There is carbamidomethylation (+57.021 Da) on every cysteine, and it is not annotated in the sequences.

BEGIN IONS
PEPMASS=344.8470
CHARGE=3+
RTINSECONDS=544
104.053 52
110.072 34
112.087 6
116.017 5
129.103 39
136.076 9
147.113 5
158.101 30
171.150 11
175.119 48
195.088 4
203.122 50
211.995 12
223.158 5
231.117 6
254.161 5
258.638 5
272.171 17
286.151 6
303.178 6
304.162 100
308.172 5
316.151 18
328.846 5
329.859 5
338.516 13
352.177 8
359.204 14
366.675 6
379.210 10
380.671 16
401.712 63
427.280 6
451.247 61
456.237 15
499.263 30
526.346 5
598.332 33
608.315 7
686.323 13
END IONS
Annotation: 304.162 y2; 401.712 y6++; 451.247 y7++; 104.053 immonium M; 203.122 a2; 175.119 y1; 499.263 int VQRD; 686.323 y5-NH3; 352.177 y5++; 112.087 immonium R-NH3; 231.117 b2; 286.151 y2-H2O
Candidate sequences:
#1 MVVQRDER | very strong, 99%
Chemical formula: C41H73N15O14S
Precursor mass error: +0.9 ppm
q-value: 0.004
Protein match: Tight junction protein 1 (TJP1, Q07157)
Order not fixed by the main ion series: Q4-D6

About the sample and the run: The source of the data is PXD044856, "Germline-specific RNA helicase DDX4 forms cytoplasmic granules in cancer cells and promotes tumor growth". The sample comes from Homo sapiens. Conditions of this sample: treatment: anti-DDX4 immunoprecipitation; extract: immunoprecipitate. For digestion, trypsin was used. MS2 spectra: HCD, acquired on LTQ Orbitrap Elite.